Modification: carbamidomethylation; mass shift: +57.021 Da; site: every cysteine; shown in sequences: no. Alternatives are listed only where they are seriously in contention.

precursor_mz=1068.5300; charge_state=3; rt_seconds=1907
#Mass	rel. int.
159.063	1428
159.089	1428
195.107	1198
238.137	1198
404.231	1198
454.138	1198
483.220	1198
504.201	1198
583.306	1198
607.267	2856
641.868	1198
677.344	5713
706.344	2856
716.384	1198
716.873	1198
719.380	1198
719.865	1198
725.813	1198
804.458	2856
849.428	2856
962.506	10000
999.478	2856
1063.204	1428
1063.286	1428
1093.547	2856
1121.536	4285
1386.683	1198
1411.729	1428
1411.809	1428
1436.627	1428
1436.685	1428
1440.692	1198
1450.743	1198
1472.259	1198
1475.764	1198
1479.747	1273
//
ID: NKLSLHEPYTVEGVEADDLMLTACLAASR
Assignment confidence: very likely, 90%
Molecular formula: C137H223N37O47S2; Calculated mass: 3202.5638 Da; Precursor mass error: +1.3 ppm; Explained intensity: 49%; Backbone bonds with an ion: 8 of 28; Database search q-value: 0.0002; Neutral mass: 3202.568 Da; Residues whose order the peaks leave open: N1-E12, G13-A16, T22-A23, C24-L25, A26-R29
Fragment assignments: 404.231 (y4), 583.306 (b10-H2O^2), 677.344 (y6), 849.428 (y8), 962.506 (y9), 999.478 (b18^2), 1093.547 (y10), 1121.536 (b20^2), 1411.729 (b12), 1436.685 (y13), 1450.743 (b13-H2O)

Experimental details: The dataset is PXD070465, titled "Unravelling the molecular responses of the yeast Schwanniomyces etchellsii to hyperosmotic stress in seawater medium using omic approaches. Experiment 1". Digestion enzyme: trypsin. These spectra were measured on TripleTOF 6600+.